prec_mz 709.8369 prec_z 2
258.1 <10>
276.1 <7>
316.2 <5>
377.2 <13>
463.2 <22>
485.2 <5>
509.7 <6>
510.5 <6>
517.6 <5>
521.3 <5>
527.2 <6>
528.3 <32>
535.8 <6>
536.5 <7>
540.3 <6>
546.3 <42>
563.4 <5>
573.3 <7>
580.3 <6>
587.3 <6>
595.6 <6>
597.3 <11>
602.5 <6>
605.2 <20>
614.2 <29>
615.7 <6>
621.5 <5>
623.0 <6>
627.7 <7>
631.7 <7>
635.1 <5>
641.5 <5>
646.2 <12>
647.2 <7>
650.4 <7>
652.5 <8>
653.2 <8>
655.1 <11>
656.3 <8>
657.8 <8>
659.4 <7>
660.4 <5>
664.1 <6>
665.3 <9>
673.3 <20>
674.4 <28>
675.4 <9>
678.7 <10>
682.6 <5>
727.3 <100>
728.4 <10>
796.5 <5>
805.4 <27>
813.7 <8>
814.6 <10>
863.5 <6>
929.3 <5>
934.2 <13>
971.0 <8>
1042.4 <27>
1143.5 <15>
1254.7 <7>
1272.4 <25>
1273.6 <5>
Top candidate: NLQEEISDLTEQ
Assignment confidence: very high, 99%
Could also be: none in contention
Mods: none | Elemental formula: C58H95N15O26 | Calculated mass: 1417.6573 Da | Mass error: +1.4 ppm | Backbone bonds with an ion: 8 of 11 | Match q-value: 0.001 | Stretches of unproven order: N1-E4
Fragment ions: 258.1 = y2-H2O; 276.1 = y2; 377.2 = y3; 485.2 = b4; 587.3 = y5-H2O; 597.3 = b5-NH3; 605.2 = y5; 614.2 = b5; 674.4 = y6-H2O; 675.4 = y6-H2O+i; 727.3 = b6; 728.4 = b6+i; 796.5 = b7-H2O; 805.4 = y7; 814.6 = b7; 929.3 = b8; 934.2 = y8; 1042.4 = b9; 1143.5 = b10; 1272.4 = b11; 1273.6 = b11+i

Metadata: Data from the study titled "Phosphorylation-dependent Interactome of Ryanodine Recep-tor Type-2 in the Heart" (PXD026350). The sample is from Mus musculus. Experimental condition: material: heart ventricle lysate; treatment: IgG isotype control antibody. Digest: trypsin. Spectra were recorded on LTQ Orbitrap Discovery using CID fragmentation. Fragments were measured at unit resolution, so match them within 0.5 m/z.